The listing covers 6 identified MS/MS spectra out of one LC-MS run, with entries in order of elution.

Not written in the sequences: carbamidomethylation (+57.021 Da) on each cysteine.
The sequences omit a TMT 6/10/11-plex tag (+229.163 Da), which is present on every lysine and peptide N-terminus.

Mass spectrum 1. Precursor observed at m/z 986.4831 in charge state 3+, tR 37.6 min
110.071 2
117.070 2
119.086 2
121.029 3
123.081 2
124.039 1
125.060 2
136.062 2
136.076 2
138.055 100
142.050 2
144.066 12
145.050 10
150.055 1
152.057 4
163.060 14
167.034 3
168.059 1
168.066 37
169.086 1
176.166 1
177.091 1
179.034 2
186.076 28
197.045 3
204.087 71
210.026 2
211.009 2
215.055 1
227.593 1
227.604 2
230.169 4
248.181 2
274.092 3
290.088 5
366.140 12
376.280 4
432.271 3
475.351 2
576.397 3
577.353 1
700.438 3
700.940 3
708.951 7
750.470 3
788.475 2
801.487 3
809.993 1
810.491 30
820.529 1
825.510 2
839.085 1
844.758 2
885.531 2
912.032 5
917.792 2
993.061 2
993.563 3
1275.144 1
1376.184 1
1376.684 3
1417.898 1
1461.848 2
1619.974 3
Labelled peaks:
138.055  oxonium HexNAc fragment
144.066  oxonium HexNAc fragment
168.066  oxonium HexNAc-2H2O
186.076  oxonium HexNAc-H2O
204.087  oxonium HexNAc
230.169  whole tag
366.140  oxonium HexHexNAc
376.280  y1
432.271  b2
475.351  y2
576.397  y3
708.951  Y0 2+
810.491  Y1 2+
912.032  Y2 2+
993.061  Y3 2+
993.563  Y3 2+ iso1
1619.974  Y1
Potential peptides:
  TTPVNVTVK carrying about 1541 Da of N-glycan of unsettled composition, 90%
Neutral mass: 2956.427 Da

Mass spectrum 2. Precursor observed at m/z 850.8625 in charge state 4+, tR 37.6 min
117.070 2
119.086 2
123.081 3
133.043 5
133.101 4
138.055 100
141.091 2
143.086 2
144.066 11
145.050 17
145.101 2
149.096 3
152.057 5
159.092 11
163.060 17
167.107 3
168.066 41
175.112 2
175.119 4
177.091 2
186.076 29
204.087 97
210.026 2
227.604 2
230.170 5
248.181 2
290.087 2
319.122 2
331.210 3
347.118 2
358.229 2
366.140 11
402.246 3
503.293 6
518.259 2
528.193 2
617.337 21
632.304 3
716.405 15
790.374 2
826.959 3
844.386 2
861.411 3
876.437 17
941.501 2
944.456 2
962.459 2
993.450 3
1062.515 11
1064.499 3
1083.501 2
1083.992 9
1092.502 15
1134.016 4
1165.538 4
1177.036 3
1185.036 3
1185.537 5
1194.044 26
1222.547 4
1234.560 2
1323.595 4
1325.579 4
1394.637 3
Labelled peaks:
133.043  C(cam) immonium
138.055  oxonium HexNAc fragment
144.066  oxonium HexNAc fragment
159.092  W immonium
168.066  oxonium HexNAc-2H2O
175.119  y1
186.076  oxonium HexNAc-H2O
204.087  oxonium HexNAc
230.170  whole tag
319.122  int CW-CO
331.210  y3
347.118  int CW
358.229  b1
366.140  oxonium HexHexNAc
402.246  y4
503.293  y5
518.259  b2
528.193  oxonium Hex2HexNAc
617.337  y6
632.304  b3
716.405  y7
790.374  b5
844.386  b6-NH3
861.411  b6
876.437  y8
944.456  b7-H2O
962.459  b7
1062.515  y9
1092.502  Y0 2+
1194.044  Y1 2+
1222.547  y10
1323.595  y11
1394.637  y12
Potential peptides:
  QCN[Glycan:HexNAc2Hex5]GTATCWCVNTAGVR, 90%
Error: +3.1 ppm
Neutral mass: 3399.421 Da

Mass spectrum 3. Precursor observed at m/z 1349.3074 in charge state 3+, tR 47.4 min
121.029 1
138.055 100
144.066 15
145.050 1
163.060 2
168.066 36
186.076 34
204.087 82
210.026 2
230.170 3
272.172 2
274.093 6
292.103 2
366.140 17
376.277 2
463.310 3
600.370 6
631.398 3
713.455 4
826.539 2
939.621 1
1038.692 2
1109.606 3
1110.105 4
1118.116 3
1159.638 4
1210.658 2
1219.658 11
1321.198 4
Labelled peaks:
138.055  oxonium HexNAc fragment
144.066  oxonium HexNAc fragment
168.066  oxonium HexNAc-2H2O
186.076  oxonium HexNAc-H2O
204.087  oxonium HexNAc
230.170  whole tag
366.140  oxonium HexHexNAc
376.277  y1
463.310  y2
600.370  y3
713.455  y4
826.539  y5
939.621  y6
1038.692  y7
1118.116  Y0 2+
1219.658  Y1 2+
1321.198  Y2 2+
Potential peptides:
  FTCNQTTDVIIIHSK with an N-glycan of about 1810 Da, composition not settled, taking the precursor as the M+1 isotope peak, 90%
Neutral mass: 4044.900 Da

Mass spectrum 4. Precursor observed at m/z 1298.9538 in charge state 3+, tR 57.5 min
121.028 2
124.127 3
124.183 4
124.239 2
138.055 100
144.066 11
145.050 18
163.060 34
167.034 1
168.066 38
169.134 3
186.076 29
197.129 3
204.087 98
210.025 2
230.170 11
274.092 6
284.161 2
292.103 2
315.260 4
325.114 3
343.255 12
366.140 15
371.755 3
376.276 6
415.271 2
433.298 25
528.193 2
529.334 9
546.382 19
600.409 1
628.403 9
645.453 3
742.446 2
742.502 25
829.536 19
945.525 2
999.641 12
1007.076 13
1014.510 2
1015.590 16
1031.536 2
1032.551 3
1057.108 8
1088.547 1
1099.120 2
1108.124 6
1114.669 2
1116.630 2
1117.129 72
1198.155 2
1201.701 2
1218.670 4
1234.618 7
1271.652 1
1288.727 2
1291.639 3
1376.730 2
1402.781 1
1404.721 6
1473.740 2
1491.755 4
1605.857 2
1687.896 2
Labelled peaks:
138.055  oxonium HexNAc fragment
144.066  oxonium HexNAc fragment
168.066  oxonium HexNAc-2H2O
169.134  int PV-CO
186.076  oxonium HexNAc-H2O
197.129  int PV
204.087  oxonium HexNAc
230.170  whole tag
284.161  int SPV
315.260  a1
343.255  b1
366.140  oxonium HexHexNAc
371.755  y5 2+
376.276  y1
415.271  y6 2+
433.298  y2
528.193  oxonium Hex2HexNAc
529.334  b2
546.382  y3
600.409  a3
628.403  b3
645.453  y4
742.446  b4
742.502  y5
829.536  y6
999.641  y8
1014.510  b7-NH3
1015.590  Y0 2+
1031.536  b7
1114.669  y9
1117.129  Y1 2+
1201.701  y10
1218.670  Y2 2+
1271.652  b10-NH3
1288.727  y11
1402.781  y12
Potential peptides:
  IWVNSSDGISPVIGK with an N-glycan of about 1865 Da, composition not settled, 90%
Neutral mass: 3893.840 Da

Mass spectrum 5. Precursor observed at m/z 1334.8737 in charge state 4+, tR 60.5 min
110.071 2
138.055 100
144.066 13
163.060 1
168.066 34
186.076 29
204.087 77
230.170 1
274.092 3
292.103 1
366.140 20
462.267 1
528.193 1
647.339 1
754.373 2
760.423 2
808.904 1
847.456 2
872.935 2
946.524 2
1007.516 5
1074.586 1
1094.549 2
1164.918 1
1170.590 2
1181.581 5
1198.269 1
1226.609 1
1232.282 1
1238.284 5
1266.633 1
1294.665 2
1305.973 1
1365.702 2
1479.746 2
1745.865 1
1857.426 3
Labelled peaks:
110.071  H immonium
138.055  oxonium HexNAc fragment
144.066  oxonium HexNAc fragment
168.066  oxonium HexNAc-2H2O
186.076  oxonium HexNAc-H2O
204.087  oxonium HexNAc
230.170  whole tag
366.140  oxonium HexHexNAc
462.267  y4
528.193  oxonium Hex2HexNAc
647.339  b4
754.373  y6
760.423  b5
808.904  y15 2+
847.456  b6
872.935  y17 2+
946.524  b7
1007.516  y9
1074.586  b9
1094.549  y10
1170.590  Y0 3+
1181.581  y11
1238.284  Y1 3+
1294.665  y12
1305.973  Y2 3+
1365.702  y13
1479.746  y14
Potential peptides:
  GLCSISVGANLTTFDGAHNAISSPGVYELSSR, glycosylated (about 1826 Da of glycan, composition uncertain), taking the precursor as the M+1 isotope peak, 90%
Neutral mass: 5335.466 Da

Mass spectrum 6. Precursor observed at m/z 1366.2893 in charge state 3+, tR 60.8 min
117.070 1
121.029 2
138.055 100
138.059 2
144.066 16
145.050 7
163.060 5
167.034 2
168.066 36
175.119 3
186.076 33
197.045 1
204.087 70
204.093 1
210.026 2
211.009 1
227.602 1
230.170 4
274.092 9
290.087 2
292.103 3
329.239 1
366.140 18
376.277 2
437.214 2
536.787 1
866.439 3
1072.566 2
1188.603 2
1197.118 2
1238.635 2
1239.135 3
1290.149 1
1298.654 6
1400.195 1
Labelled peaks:
138.055  oxonium HexNAc fragment
144.066  oxonium HexNAc fragment
168.066  oxonium HexNAc-2H2O
175.119  y1
186.076  oxonium HexNAc-H2O
204.087  oxonium HexNAc
230.170  whole tag
329.239  b1
366.140  oxonium HexHexNAc
437.214  y3
536.787  y6 2+
1072.566  y6
1197.118  Y0 2+
1298.654  Y1 2+
1400.195  Y2 2+
Potential peptides:
  VWNSTFIEDYKDFDR carrying about 1703 Da of N-glycan of unsettled composition, taking the precursor as the M+1 isotope peak, 90%
Neutral mass: 4095.846 Da

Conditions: Source species: Mus musculus. This study builds a tissue-resolved N-glycoproteome and proteome atlas of adult male and female C57BL/6N mice across 19 tissues to find sex-linked glycosylation differences. For each tissue, digests from five male and five female mice plus a pooled reference were TMT11plex-labelled, then analysed as HILIC-enriched glycopeptide and unenriched peptide fractions. Sample conditions: strain: C57BL/6N; material: small intestine; extract: glycopeptide enriched (ZIC-HILIC); sex: 5 male and 5 female mice plus pooled reference in one TMT set. Protease: trypsin. Fragmentation was carried out by HCD, with Orbitrap Exploris 240 as the instrument.